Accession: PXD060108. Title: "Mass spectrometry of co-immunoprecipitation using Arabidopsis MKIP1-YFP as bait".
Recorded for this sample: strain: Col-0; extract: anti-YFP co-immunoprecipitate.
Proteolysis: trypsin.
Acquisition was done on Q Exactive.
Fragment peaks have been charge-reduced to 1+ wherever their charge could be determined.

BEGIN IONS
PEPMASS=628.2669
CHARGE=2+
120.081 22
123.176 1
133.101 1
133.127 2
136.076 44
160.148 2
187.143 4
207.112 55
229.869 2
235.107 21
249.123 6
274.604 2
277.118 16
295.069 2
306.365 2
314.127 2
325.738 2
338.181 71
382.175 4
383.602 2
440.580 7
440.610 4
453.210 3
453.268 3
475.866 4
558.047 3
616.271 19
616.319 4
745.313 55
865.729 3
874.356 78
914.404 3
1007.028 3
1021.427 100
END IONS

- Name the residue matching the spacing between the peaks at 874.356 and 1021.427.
  Taking the difference yields 147.071, in agreement with phenylalanine (F), residue mass 147.068.

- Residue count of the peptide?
  The peptide is 9 residues long.

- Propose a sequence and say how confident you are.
  AYFEEYDYR, probability 99%

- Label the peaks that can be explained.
  1021.427 y(7), 874.356 y(6), 338.181 y(2), 745.313 y(5), 207.112 a(2), 136.076 immonium Y, 120.081 immonium F, 235.107 b(2), 616.271 y(4), 277.118 internal-FE, 249.123 internal-FE-CO, 382.175 b(3), 453.210 y(3)